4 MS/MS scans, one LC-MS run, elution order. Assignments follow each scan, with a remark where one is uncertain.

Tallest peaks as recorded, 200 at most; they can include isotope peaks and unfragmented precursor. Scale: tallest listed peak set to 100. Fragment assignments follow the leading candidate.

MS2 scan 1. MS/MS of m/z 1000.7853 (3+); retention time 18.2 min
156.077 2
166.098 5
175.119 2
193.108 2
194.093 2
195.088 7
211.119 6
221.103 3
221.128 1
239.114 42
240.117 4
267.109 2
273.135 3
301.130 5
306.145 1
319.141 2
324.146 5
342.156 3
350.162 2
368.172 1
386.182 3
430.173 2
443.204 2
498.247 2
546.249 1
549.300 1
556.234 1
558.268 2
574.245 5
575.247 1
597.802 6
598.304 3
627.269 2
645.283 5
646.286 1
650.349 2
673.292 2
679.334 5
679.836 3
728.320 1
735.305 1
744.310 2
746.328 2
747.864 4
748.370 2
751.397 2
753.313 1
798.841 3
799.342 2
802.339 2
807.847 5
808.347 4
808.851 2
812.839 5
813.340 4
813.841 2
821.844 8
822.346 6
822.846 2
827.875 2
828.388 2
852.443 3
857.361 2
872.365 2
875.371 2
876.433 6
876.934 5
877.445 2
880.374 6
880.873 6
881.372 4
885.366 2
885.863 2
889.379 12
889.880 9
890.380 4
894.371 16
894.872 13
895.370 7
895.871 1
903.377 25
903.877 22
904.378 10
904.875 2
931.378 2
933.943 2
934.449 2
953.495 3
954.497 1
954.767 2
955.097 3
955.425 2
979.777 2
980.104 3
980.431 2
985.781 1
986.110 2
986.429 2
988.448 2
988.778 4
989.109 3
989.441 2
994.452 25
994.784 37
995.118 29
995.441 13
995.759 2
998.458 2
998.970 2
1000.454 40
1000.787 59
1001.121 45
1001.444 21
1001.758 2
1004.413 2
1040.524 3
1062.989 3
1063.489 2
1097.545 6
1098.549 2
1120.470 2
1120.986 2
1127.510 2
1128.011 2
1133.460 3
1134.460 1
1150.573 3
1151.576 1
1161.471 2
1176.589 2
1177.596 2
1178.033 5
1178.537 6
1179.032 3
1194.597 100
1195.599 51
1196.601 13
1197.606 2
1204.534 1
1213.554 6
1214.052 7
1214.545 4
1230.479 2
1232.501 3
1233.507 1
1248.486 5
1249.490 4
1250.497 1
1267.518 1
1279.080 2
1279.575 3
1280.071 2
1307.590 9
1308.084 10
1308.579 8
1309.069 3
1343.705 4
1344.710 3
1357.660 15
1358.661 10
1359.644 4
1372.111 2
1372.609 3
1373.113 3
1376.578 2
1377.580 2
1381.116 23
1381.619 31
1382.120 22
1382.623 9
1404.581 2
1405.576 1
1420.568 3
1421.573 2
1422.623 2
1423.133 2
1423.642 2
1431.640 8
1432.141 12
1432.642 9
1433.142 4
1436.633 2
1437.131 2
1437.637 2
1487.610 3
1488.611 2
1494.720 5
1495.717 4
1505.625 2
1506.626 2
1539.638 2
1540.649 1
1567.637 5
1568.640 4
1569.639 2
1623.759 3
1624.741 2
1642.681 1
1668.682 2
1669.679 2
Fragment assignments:
- y1 +R, 175.119
- y5, 549.300
- y6 +T, 650.349
- y7 +T, 751.397
- y8 +T, 852.443
- y9 +T, 953.495
- y10 +S, 1040.524
- y11 +G, 1097.545
- y12 +P, 1194.597
- y12²⁺, 597.802
- y13 +Y, 1357.660
- y13²⁺, 679.334
- y14 +H, 1494.720
- y14²⁺, 747.864
- y15 +E, 1623.759
- y16²⁺ +K, 876.433
- y17²⁺ +D, 933.943
- y18²⁺ +E, 998.458
- y19²⁺ +E, 1062.989
- y20²⁺ +E, 1127.510
- y21²⁺ +T, 1178.033
- y22²⁺ +A, 1213.554
- y23²⁺ +M, 1279.080
- y24²⁺ +G, 1307.590
- y25²⁺ +F, 1381.116
- y26²⁺ +T, 1431.640
- y26³⁺, 954.767
- b2 +HT, 239.114
- b3 +F, 386.182
- b4 +G, 443.204
- b5 +M, 574.245
- b6 +A, 645.283
- b7 +T, 746.328
- b8 +E, 875.371
- b9 +E, 1004.413
- b10 +E, 1133.460
- b11 +D, 1248.486
- b12 +K, 1376.578
- b13 +E, 1505.625
- b13²⁺, 753.313
- b14 +H, 1642.681
- b14²⁺, 821.844
- b15²⁺ +Y, 903.377
- y12-H2O, 1176.589
- y25-H2O²⁺, 1372.111
- b2-H2O, 221.103
- b3-H2O, 368.172
- b5-H2O, 556.234
- b6-H2O, 627.269
- b7-H2O, 728.320
- b8-H2O, 857.361
- b11-H2O, 1230.479
- b13-H2O, 1487.610
- b13-H2O²⁺, 744.310
- b14-H2O²⁺, 812.839
- b15-H2O²⁺, 894.371
- a2, 211.119
- a5, 546.249
- parent-H2O³⁺, 994.452
- parent³⁺, 1000.454
- int. EH, 267.109
- int. HY-CO, 273.135
- int. HY, 301.130
- int. TFG, 306.145
- int. EHY, 430.173
- int. KEHY, 558.268
- b2 isotope, 240.117
- b5 isotope, 575.247
- y12²⁺ isotope, 598.304
- b6 isotope, 646.286
- y13²⁺ isotope, 679.836
- y14²⁺ isotope, 748.370
- b14-H2O²⁺ isotope, 813.340
- b14-H2O²⁺ 2nd isotope, 813.841
- b14²⁺ isotope, 822.346
- b14²⁺ 2nd isotope, 822.846
- y16²⁺ isotope, 876.934
- b15-H2O²⁺ isotope, 894.872
- b15-H2O²⁺ 2nd isotope, 895.370
- b15-H2O²⁺ 3rd isotope, 895.871
- b15²⁺ isotope, 903.877
- b15²⁺ 2nd isotope, 904.378
- b15²⁺ 3rd isotope, 904.875
- y17²⁺ isotope, 934.449
- y9 isotope, 954.497
- y26³⁺ isotope, 955.097
- y26³⁺ 2nd isotope, 955.425
- parent-H2O³⁺ isotope, 994.784
- parent-H2O³⁺ 2nd isotope, 995.118
- parent³⁺ isotope, 1000.787
- parent³⁺ 2nd isotope, 1001.121
- y19²⁺ isotope, 1063.489
- y11 isotope, 1098.549
- y20²⁺ isotope, 1128.011
- b10 isotope, 1134.460
- y12-H2O isotope, 1177.596
- y21²⁺ isotope, 1178.537
- y21²⁺ 2nd isotope, 1179.032
- y12 isotope, 1195.599
- y12 2nd isotope, 1196.601
- y12 3rd isotope, 1197.606
- y22²⁺ isotope, 1214.052
- y22²⁺ 2nd isotope, 1214.545
- b11 isotope, 1249.490
- b11 2nd isotope, 1250.497
- y23²⁺ isotope, 1279.575
- y23²⁺ 2nd isotope, 1280.071
- y24²⁺ isotope, 1308.084
- y24²⁺ 2nd isotope, 1308.579
- y13 isotope, 1358.661
- y25-H2O²⁺ isotope, 1372.609
- y25-H2O²⁺ 2nd isotope, 1373.113
- b12 isotope, 1377.580
- y25²⁺ isotope, 1381.619
- y25²⁺ 2nd isotope, 1382.120
- y25²⁺ 3rd isotope, 1382.623
- y26²⁺ isotope, 1432.141
- y26²⁺ 2nd isotope, 1432.642
- y26²⁺ 3rd isotope, 1433.142
- b13-H2O isotope, 1488.611
- y14 isotope, 1495.717
- b13 isotope, 1506.626
Call: HTFGMATEEEDKEHYPGSTTTTTATTR picked at isotope +1 [0.99]
Modified residues: none | Intensity explained: 80% | Bond coverage: 23 of 26 | Observed mass: 2999.334 Da (M+1 peak)

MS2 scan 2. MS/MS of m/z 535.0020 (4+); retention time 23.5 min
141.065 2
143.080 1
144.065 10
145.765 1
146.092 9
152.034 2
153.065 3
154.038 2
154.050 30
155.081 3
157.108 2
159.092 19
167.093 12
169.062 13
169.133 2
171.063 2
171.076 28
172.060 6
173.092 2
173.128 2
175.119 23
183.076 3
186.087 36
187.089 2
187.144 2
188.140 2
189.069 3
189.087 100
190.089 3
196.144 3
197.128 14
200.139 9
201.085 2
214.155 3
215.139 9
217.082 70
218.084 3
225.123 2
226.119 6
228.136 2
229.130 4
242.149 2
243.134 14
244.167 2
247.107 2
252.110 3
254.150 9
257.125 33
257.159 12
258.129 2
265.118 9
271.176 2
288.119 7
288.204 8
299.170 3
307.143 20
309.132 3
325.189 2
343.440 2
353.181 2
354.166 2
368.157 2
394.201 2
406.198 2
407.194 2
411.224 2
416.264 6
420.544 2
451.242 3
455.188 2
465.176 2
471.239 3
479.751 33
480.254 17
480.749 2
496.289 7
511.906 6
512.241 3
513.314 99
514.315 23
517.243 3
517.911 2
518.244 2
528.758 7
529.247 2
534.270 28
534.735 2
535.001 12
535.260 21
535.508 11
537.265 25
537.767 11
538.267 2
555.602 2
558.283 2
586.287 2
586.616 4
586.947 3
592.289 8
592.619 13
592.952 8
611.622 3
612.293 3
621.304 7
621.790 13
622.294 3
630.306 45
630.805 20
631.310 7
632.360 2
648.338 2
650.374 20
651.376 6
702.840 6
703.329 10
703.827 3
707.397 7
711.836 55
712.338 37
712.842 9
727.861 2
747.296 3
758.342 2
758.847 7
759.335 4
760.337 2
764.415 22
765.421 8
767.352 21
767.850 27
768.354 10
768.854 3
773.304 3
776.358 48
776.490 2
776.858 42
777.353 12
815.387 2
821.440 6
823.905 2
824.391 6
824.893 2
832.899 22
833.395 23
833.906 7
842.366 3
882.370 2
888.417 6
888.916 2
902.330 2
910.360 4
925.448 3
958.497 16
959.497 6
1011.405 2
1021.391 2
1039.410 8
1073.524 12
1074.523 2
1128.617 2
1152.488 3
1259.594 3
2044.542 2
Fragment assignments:
- y1 +R, 175.119
- y2 +L, 288.204
- y3 +Q, 416.264
- y4 +P, 513.314
- y4²⁺, 257.159
- y5 +H, 650.374
- y6 +N, 764.415
- y7 +H[+57.0215], 958.497
- y7²⁺, 479.751
- y8 +D, 1073.524
- y8²⁺, 537.265
- y9 +W, 1259.594
- y9²⁺, 630.306
- y10²⁺ +Y, 711.836
- y11²⁺ +E, 776.358
- y11³⁺, 517.911
- y12²⁺ +I, 832.899
- y12³⁺, 555.602
- y14²⁺ +GQ, 925.448
- b2 +SE, 217.082
- b3 +A, 288.119
- b6 +GQI, 586.287
- y1-H2O, 157.108
- y2-NH3, 271.176
- y4-NH3, 496.289
- y7-NH3²⁺, 471.239
- y8-NH3²⁺, 528.758
- y9-H2O²⁺, 621.304
- y9-NH3²⁺, 621.790
- y10-NH3²⁺, 703.329
- y11-H2O²⁺, 767.352
- y11-NH3²⁺, 767.850
- y12-NH3²⁺, 824.391
- y13-NH3²⁺, 888.417
- b5-H2O, 455.188
- a2, 189.087
- parent⁴⁺, 535.001
- int. EA-CO, 173.092
- int. EA-H2O, 183.076
- int. GQ, 186.087
- int. EA, 201.085
- int. QI-CO, 214.155
- int. IE-CO, 215.139
- int. IE-H2O, 225.123
- int. PQ, 226.119
- int. QI, 242.149
- int. IE, 243.134
- int. NH, 252.110
- int. AGQ, 257.125
- int. GQI, 299.170
- int. H[+57.0215]N, 309.132
- int. IEY, 406.198
- int. YWD, 465.176
- imm(W), 159.092
- int. GQ isotope, 187.089
- a2 isotope, 190.089
- b2 isotope, 218.084
- int. AGQ isotope, 258.129
- y7²⁺ isotope, 480.254
- y4 isotope, 514.315
- y11³⁺ isotope, 518.244
- y8²⁺ isotope, 537.767
- y8²⁺ 2nd isotope, 538.267
- y9-NH3²⁺ isotope, 622.294
- y9²⁺ isotope, 630.805
- y9²⁺ 2nd isotope, 631.310
- y5 isotope, 651.376
- y10-NH3²⁺ isotope, 703.827
- y10²⁺ isotope, 712.338
- y10²⁺ 2nd isotope, 712.842
- y6 isotope, 765.421
- y11-NH3²⁺ isotope, 768.354
- y11-NH3²⁺ 2nd isotope, 768.854
- y11²⁺ isotope, 776.858
- y11²⁺ 2nd isotope, 777.353
- y12-NH3²⁺ isotope, 824.893
- y12²⁺ isotope, 833.395
- y13-NH3²⁺ isotope, 888.916
- y7 isotope, 959.497
- y8 isotope, 1074.523
Call: SEAGQIEYWDH[+57.0215]NHPQLR [0.55] or SEAGQIEYWDHNH[+57.0215]PQLR [0.20] or something else [0.25]
Observed mass: 2135.979 Da

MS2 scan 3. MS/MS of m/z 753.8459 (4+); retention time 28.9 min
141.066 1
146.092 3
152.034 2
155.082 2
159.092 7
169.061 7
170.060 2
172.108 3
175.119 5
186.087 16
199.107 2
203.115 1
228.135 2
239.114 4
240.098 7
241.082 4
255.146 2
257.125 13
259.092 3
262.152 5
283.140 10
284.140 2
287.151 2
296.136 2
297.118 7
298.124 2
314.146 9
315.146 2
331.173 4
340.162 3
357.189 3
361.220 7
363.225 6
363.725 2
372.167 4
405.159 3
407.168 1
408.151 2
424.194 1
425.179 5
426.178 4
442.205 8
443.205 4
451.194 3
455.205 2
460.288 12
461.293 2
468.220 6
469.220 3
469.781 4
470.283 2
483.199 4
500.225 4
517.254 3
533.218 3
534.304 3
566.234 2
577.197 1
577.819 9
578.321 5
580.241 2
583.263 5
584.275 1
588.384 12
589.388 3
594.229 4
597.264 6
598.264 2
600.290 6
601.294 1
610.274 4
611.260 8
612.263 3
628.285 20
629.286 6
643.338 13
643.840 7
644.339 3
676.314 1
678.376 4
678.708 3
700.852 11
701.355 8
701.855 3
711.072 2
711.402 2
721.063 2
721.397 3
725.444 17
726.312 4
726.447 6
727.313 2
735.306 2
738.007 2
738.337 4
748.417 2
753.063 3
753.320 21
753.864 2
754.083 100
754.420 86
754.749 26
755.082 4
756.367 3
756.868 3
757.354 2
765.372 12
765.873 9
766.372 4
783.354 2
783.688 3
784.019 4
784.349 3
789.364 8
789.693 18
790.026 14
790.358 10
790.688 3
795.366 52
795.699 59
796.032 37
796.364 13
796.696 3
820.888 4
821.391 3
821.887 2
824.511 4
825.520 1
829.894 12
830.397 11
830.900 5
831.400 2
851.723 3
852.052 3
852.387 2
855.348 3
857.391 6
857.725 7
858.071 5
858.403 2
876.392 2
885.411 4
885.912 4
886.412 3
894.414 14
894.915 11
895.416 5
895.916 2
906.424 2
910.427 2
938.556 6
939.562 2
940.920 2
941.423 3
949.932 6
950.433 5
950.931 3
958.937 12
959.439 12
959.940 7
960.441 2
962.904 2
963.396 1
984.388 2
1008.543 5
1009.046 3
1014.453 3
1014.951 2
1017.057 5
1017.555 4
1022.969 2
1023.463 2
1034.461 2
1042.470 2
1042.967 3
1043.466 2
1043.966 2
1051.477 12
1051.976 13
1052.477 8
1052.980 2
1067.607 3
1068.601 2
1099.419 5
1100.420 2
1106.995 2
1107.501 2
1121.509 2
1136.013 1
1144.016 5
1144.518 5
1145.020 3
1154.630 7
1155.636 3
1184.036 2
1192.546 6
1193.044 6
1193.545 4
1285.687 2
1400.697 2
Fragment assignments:
- y1 +R, 175.119
- y2 +S, 262.152
- y3 +V, 361.220
- y4 +V, 460.288
- y5 +K, 588.384
- y6 +H, 725.444
- y6²⁺, 363.225
- y7 +V, 824.511
- y8 +N, 938.556
- y8²⁺, 469.781
- y9 +E, 1067.607
- y9²⁺, 534.304
- y10 +S, 1154.630
- y10²⁺, 577.819
- y11²⁺ +M, 643.338
- y12 +D, 1400.697
- y12²⁺, 700.852
- y13²⁺ +E, 765.372
- y14²⁺ +E, 829.894
- y15²⁺ +E, 894.414
- y16²⁺ +E, 958.937
- y17²⁺ +Q, 1022.969
- y18²⁺ +G, 1051.477
- y20²⁺ +GQ, 1144.016
- y21²⁺ +P, 1192.546
- y21³⁺, 795.366
- y22³⁺ +W, 857.391
- b2 +GQ, 186.087
- b3 +Q, 314.146
- b4 +Q, 442.205
- b5 +W, 628.285
- b8 +PGQ, 910.427
- y3-H2O²⁺, 172.108
- y13-H2O²⁺, 756.367
- y14-H2O²⁺, 820.888
- y15-H2O²⁺, 885.411
- y16-H2O²⁺, 949.932
- y17-NH3²⁺, 1014.453
- y18-H2O²⁺, 1042.470
- y18-NH3²⁺, 1042.967
- y19-NH3²⁺, 1106.995
- y21-NH3²⁺, 1184.036
- b2-NH3, 169.061
- b3-H2O, 296.136
- b3-NH3, 297.118
- b4-H2O, 424.194
- b4-NH3, 425.179
- b5-H2O, 610.274
- b5-NH3, 611.260
- a5, 600.290
- int. PG, 155.082
- int. EE-H2O, 241.082
- int. QQ, 257.125
- int. EE, 259.092
- int. PGQ, 283.140
- int. WP, 284.140
- int. QW-CO, 287.151
- int. QW, 315.146
- int. PGQG, 340.162
- int. QQW, 443.205
- int. PGQGQ, 468.220
- int. QWPG, 469.220
- int. PGQGQE, 597.264
- imm(W), 159.092
- b3-NH3 isotope, 298.124
- y6²⁺ isotope, 363.725
- y4 isotope, 461.293
- y8²⁺ isotope, 470.283
- y10²⁺ isotope, 578.321
- y5 isotope, 589.388
- int. PGQGQE isotope, 598.264
- a5 isotope, 601.294
- b5-NH3 isotope, 612.263
- b5 isotope, 629.286
- y11²⁺ isotope, 643.840
- y11²⁺ 2nd isotope, 644.339
- y12²⁺ isotope, 701.355
- y12²⁺ 2nd isotope, 701.855
- y6 isotope, 726.447
- y13-H2O²⁺ isotope, 756.868
- y13²⁺ isotope, 765.873
- y13²⁺ 2nd isotope, 766.372
- y21³⁺ isotope, 795.699
- y21³⁺ 2nd isotope, 796.032
- y21³⁺ 3rd isotope, 796.364
- y14-H2O²⁺ isotope, 821.391
- y14-H2O²⁺ 2nd isotope, 821.887
- y7 isotope, 825.520
- y14²⁺ isotope, 830.397
- y14²⁺ 2nd isotope, 830.900
- y14²⁺ 3rd isotope, 831.400
- y22³⁺ isotope, 857.725
- y15-H2O²⁺ isotope, 885.912
- y15-H2O²⁺ 2nd isotope, 886.412
- y15²⁺ isotope, 894.915
- y15²⁺ 2nd isotope, 895.416
- y15²⁺ 3rd isotope, 895.916
- y8 isotope, 939.562
- y16-H2O²⁺ isotope, 950.433
- y16-H2O²⁺ 2nd isotope, 950.931
- y16²⁺ isotope, 959.439
- y16²⁺ 2nd isotope, 959.940
- y16²⁺ 3rd isotope, 960.441
- y17-NH3²⁺ isotope, 1014.951
- y17²⁺ isotope, 1023.463
- y18-NH3²⁺ isotope, 1043.466
- y18-NH3²⁺ 2nd isotope, 1043.966
- y18²⁺ isotope, 1051.976
- y18²⁺ 2nd isotope, 1052.477
- y18²⁺ 3rd isotope, 1052.980
- y9 isotope, 1068.601
- y19-NH3²⁺ isotope, 1107.501
- y20²⁺ isotope, 1144.518
- y20²⁺ 2nd isotope, 1145.020
- y10 isotope, 1155.636
- y21²⁺ isotope, 1193.044
- y21²⁺ 2nd isotope, 1193.545
Call: GQQQWPGQGQEEEEDMSENVHKVVSR picked at isotope +1 [0.99]
Modified residues: none | Intensity explained: 61% | Bond coverage: 23 of 25 | Observed mass: 3011.354 Da (M+1 peak)

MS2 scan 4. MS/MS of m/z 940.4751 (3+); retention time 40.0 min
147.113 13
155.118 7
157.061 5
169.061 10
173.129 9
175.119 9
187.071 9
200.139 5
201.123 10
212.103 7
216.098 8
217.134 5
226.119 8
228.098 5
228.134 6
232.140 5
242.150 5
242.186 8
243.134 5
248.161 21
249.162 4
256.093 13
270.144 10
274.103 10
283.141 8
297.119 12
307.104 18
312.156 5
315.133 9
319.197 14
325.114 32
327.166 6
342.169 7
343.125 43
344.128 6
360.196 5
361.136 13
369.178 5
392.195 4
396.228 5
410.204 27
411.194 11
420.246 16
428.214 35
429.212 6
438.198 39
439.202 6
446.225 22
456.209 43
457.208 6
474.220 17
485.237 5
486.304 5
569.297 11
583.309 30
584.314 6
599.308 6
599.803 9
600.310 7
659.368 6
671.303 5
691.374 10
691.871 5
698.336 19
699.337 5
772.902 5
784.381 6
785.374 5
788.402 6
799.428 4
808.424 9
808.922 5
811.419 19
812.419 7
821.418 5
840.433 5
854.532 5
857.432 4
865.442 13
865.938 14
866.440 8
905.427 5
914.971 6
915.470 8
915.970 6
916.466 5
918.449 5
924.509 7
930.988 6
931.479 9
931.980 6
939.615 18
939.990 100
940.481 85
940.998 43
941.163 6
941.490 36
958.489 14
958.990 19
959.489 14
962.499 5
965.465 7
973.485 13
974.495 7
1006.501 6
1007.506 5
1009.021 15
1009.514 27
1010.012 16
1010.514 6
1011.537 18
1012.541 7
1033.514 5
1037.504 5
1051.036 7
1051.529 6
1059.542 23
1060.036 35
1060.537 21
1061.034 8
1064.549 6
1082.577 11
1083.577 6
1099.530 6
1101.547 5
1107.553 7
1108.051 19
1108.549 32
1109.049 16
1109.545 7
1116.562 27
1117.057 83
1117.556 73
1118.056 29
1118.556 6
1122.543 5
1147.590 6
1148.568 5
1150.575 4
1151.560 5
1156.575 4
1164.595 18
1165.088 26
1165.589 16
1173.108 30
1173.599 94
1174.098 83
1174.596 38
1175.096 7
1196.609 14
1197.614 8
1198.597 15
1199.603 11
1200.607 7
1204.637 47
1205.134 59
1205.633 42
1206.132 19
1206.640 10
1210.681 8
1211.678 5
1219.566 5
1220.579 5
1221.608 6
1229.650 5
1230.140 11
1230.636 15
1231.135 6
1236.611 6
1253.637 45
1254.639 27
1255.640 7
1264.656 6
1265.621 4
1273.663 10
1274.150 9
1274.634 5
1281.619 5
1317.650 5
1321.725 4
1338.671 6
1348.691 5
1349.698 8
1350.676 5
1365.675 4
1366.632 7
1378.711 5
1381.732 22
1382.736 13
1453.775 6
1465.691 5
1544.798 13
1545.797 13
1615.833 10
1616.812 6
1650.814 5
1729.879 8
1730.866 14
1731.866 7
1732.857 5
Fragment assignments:
- y1 +K, 147.113
- y2 +T, 248.161
- y3 +A, 319.197
- y4 +T, 420.246
- y5 +Y, 583.309
- y6 +D, 698.336
- y7 +L, 811.419
- y8 +L, 924.509
- y9 +S, 1011.537
- y10 +A, 1082.577
- y11 +N, 1196.609
- y12 +G, 1253.637
- y13 +K, 1381.732
- y13²⁺, 691.374
- y14 +Y, 1544.798
- y14²⁺, 772.902
- y15 +A, 1615.833
- y15²⁺, 808.424
- y16 +N, 1729.879
- y16²⁺, 865.442
- y17²⁺ +V, 914.971
- y18²⁺ +S, 958.489
- y19²⁺ +T, 1009.021
- y20²⁺ +T, 1059.542
- y21²⁺ +N[+0.9840], 1117.057
- y22²⁺ +I, 1173.599
- y23²⁺ +I, 1230.140
- y24²⁺ +S, 1273.663
- b2 +EG, 187.071
- b3 +S, 274.103
- b4 +S, 361.136
- b5 +I, 474.220
- y12-NH3, 1236.611
- y20-NH3²⁺, 1051.036
- y21-H2O²⁺, 1108.051
- y21-NH3²⁺, 1108.549
- y22-H2O²⁺, 1164.595
- y24-H2O²⁺, 1264.656
- b2-H2O, 169.061
- b3-H2O, 256.093
- b4-H2O, 343.125
- b5-H2O, 456.209
- b6-H2O, 569.297
- b8-H2O, 785.374
- a5, 446.225
- int. SI-CO, 173.129
- int. SI, 201.123
- y2 isotope, 249.162
- b4-H2O isotope, 344.128
- b5-H2O isotope, 457.208
- y5 isotope, 584.314
- y13²⁺ isotope, 691.871
- y6 isotope, 699.337
- y15²⁺ isotope, 808.922
- y7 isotope, 812.419
- y16²⁺ isotope, 865.938
- y16²⁺ 2nd isotope, 866.440
- y17²⁺ isotope, 915.470
- y17²⁺ 2nd isotope, 915.970
- y17²⁺ 3rd isotope, 916.466
- y18²⁺ isotope, 958.990
- y18²⁺ 2nd isotope, 959.489
- y19²⁺ isotope, 1009.514
- y19²⁺ 2nd isotope, 1010.012
- y19²⁺ 3rd isotope, 1010.514
- y9 isotope, 1012.541
- y20-NH3²⁺ isotope, 1051.529
- y20²⁺ isotope, 1060.036
- y20²⁺ 2nd isotope, 1060.537
- y20²⁺ 3rd isotope, 1061.034
- y10 isotope, 1083.577
- y21-NH3²⁺ isotope, 1109.049
- y21-NH3²⁺ 2nd isotope, 1109.545
- y21²⁺ isotope, 1117.556
- y21²⁺ 2nd isotope, 1118.056
- y21²⁺ 3rd isotope, 1118.556
- y22-H2O²⁺ isotope, 1165.088
- y22-H2O²⁺ 2nd isotope, 1165.589
- y22²⁺ isotope, 1174.098
- y22²⁺ 2nd isotope, 1174.596
- y22²⁺ 3rd isotope, 1175.096
- y11 isotope, 1197.614
- y23²⁺ isotope, 1230.636
- y23²⁺ 2nd isotope, 1231.135
- y12 isotope, 1254.639
- y12 2nd isotope, 1255.640
- y13 isotope, 1382.736
- y14 isotope, 1545.797
Call: EGSSIIN[+0.9840]TTSVNAYKGNASLLDYTATK [0.55] or EGSSIINTTSVNAYKGNASLLDYTATK picked at isotope +1 [0.25] or EGSSIINTTSVN[+0.9840]AYKGNASLLDYTATK [0.10]
Observed mass: 2818.403 Da

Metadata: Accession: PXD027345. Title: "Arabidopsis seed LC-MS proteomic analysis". Biological source: Arabidopsis thaliana. Conditions of this sample: strain: Columbia-0; material: germinating seeds; genotype: wild type; extract: total protein, chloroform/methanol precipitation, tryptic digest. The digestion used trypsin. Acquisition: HCD on Q Exactive HF.